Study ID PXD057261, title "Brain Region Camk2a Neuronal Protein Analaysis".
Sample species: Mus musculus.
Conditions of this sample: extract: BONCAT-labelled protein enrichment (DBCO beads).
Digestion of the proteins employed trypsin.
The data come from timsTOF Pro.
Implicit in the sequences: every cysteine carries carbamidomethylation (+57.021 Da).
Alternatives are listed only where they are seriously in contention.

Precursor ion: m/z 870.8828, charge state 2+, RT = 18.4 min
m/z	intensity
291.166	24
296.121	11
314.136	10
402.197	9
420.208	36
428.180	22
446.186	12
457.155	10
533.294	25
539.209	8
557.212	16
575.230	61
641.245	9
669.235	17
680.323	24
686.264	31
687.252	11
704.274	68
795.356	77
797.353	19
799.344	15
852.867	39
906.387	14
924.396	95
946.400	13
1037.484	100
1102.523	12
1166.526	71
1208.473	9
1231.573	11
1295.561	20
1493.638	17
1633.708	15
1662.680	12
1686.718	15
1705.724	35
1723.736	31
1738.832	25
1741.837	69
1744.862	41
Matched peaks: 291.166 y3 | 314.136 b3-18 | 402.197 y4-18 | 420.208 y4 | 428.180 b4-18 | 446.186 b4 | 533.294 y5 | 575.230 b5 | 680.323 y6 | 686.264 b6-18 | 687.252 b6-17 | 704.274 b6 | 795.356 y7 | 797.353 y14-18^2 | 799.344 b7-18 | 906.387 y8-18 | 924.396 y8 | 946.400 b8 | 1037.484 y9 | 1102.523 y10-64 | 1166.526 y10 | 1208.473 b10 | 1231.573 y11-64 | 1295.561 y11 | 1493.638 y13-17
Top candidate: [Formyl]-TTTNEELEDM[Oxidation]LESGK [0.80]
Precursor neutral mass: 1739.751 Da